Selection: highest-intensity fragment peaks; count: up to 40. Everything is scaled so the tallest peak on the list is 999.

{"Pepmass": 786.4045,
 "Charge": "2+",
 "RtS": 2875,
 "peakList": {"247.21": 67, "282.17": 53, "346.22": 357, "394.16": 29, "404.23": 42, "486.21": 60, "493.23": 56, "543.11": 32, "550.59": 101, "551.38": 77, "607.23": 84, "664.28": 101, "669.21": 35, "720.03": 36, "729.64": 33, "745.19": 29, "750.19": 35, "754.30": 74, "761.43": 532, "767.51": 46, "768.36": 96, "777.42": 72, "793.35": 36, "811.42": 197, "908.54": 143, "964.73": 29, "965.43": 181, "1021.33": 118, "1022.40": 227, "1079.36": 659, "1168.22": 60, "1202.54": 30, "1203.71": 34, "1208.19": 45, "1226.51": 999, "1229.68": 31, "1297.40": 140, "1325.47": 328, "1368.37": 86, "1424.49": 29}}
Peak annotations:
404.23 y4+
761.43 y7+
965.43 y9+
1022.40 y10+
1079.36 y11+
1226.51 y12+
1325.47 y13+
247.21 b2+
346.22 b3+
493.23 b4+
607.23 b6+
811.42 b8+
1021.33 b10+
1297.40 b12+
1368.37 b13+
793.35 b8-H2O+
664.28 y6+ or b7+
908.54 y8+ or b9+
777.42 prec-H2O++
Peptide call: M[+15.9949]VVFGGGFPIFEAGK 99%
Molecular formula: C75H110N16O19S
Monoisotopic mass: 1570.7854 Da
Mass error: +5.8 ppm
Bonds covered: 10 of 14

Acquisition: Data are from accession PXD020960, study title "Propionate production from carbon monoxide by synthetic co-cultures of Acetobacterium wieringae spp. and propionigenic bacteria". The study covers Acetobacterium wieringae and Anaerotignum neopropionicum DSM 3847. Conditions of this sample: strain: Acetobacterium wieringae strain JM + Anaerotignum neopropionicum DSM 3847; material: cell pellet; treatment: carbon monoxide with 20 mM acetate; medium: basal medium with 1 mM formate, 0.1 g/L yeast extract, 20 mM acetate, CO/N2/CO2 (50:30:20) headspace; time: day 15; extract: SDS lysate, in-gel trypsin digest; fraction: gel slice 3. Protein cleavage by trypsin. Tandem mass spectra were obtained on LTQ Orbitrap by means of CID fragmentation. The fragment scans are low resolution (about ±0.5 m/z).